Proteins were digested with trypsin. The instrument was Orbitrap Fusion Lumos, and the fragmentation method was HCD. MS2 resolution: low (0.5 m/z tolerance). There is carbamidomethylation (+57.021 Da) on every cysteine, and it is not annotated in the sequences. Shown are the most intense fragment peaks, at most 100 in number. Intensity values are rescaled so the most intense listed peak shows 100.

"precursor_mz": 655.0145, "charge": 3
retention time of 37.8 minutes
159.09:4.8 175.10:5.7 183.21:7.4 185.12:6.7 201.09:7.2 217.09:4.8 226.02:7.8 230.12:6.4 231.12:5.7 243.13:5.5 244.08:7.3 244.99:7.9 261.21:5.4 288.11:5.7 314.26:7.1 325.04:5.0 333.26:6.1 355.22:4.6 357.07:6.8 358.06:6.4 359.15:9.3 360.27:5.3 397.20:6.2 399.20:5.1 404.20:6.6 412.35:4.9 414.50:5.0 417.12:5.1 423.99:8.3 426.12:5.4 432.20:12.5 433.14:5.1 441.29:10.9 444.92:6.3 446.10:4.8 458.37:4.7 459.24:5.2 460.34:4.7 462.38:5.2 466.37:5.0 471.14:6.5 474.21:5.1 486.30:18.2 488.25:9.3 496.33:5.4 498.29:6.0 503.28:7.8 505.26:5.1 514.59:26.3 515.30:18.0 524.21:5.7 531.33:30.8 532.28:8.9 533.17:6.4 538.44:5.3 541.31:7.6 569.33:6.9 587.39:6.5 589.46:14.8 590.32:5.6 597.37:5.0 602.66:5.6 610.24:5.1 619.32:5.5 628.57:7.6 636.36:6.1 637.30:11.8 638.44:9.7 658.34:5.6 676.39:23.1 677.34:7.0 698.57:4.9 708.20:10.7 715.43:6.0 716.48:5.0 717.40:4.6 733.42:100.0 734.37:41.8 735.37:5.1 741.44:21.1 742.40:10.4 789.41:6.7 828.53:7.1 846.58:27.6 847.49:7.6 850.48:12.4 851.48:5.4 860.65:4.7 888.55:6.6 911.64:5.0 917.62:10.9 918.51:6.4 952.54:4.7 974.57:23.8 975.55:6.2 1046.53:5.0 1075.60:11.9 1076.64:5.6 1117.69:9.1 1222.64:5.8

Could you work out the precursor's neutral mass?
1962.022 Da; that is (m/z − 1.00728) times 3.

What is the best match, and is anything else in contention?
VAM[Oxidation]NVPIFTGALGSTEIAR
Match probability: 99%

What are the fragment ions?
y1 175.10
y3 359.15
y8++ 423.99
b4 432.20
b4 isotope 433.14
b9-H2O++ 486.30
y4 488.25
b5 531.33
b5 isotope 532.28
y11++ 538.44
y5 589.46
y5 isotope 590.32
y6-H2O 658.34
y6 676.39
y6 isotope 677.34
y7-H2O 715.43
y7 733.42
y7 isotope 734.37
b7 741.44
b7 isotope 742.40
y8-H2O 828.53
y8 846.58
y8 isotope 847.49
b17-H2O++ 850.48
b8 888.55
y9 917.62
y9 isotope 918.51
y10 974.57
y10 isotope 975.55
b10 1046.53
y11 1075.60
y11 isotope 1076.64
b11 1117.69
y12 1222.64

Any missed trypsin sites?
None were missed.

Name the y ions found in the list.
y1, y3, y4, y5, y6, y7, y8, y9, y10, y11 and y12.

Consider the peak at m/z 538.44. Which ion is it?
That's y11++ at m/z 538.44, in other words the last 11 residues (TGALGSTEIAR), charge 2+.

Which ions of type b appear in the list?
b4, b5, b7, b8, b10 and b11.